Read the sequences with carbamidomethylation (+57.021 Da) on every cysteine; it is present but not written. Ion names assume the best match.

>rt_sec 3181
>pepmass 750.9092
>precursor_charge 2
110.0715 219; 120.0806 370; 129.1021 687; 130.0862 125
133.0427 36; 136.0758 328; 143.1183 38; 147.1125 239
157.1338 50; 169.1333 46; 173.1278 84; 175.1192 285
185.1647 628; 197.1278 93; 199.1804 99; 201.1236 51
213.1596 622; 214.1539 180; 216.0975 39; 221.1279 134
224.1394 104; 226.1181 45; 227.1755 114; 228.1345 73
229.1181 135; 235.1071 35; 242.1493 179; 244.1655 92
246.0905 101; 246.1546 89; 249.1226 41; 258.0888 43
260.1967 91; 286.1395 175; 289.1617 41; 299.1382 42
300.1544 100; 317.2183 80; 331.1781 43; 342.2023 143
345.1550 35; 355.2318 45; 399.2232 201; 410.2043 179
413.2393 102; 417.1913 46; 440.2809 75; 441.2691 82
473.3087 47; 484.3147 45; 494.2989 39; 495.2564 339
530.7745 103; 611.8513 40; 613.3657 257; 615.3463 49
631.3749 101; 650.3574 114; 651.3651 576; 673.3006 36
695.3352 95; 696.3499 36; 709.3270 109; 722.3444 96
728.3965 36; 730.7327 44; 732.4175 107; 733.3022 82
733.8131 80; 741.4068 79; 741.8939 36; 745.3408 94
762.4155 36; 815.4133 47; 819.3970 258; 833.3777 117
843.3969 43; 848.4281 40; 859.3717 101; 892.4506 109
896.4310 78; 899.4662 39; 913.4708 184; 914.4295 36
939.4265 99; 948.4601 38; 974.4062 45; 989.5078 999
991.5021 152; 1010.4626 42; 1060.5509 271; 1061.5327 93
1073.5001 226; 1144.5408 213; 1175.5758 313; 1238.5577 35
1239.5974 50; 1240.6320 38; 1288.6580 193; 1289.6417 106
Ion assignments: [(147.11, "y1 +K"), (317.22, "y3 +VA"), (473.31, "y5 +GV"), (631.37, "y7 +GT"), (732.42, "y8 +T"), (892.45, "y9 +C"), (989.51, "y10 +P"), (495.26, "y10^2"), (1060.55, "y11 +A"), (530.77, "y11^2"), (1175.58, "y12 +D"), (1288.66, "y13 +L"), (213.16, "b2 +VL"), (441.27, "b4 +LD"), (129.10, "y1-18"), (130.09, "y1-17"), (201.12, "y2-17"), (613.37, "y7-18"), (494.30, "b5-18"), (185.16, "a2"), (741.89, "precursor-18^2"), (216.10, "int. GTG"), (300.15, "int. LDA"), (342.20, "int. LLD"), (413.24, "int. LLDA"), (133.04, "immonium C(cam)")]
Call: VLLDAPCTGTGVVAK - 99%
Elemental formula: C65H113N17O21S | Precursor mass error: +1.4 ppm | Share of listed intensity explained: 43% | Cleavages seen: 10 of 14 | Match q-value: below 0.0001 | Source protein: SAM-dependent MTase RsmB/NOP-type domain-containing protein (A0A7M7G9R1) | Species: Nasonia vitripennis | Measured neutral mass: 1499.804 Da | Order not fixed by the main ion series: V1-L2, G9-T10, G11-V12, V13-A14

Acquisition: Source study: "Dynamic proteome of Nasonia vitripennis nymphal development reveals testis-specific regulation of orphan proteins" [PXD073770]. The sample was obtained from Nasonia vitripennis. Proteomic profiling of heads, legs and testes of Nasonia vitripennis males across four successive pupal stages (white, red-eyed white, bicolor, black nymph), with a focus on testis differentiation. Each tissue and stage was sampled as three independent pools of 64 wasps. enzyme=trypsin. Analysis was carried out on Q Exactive HF.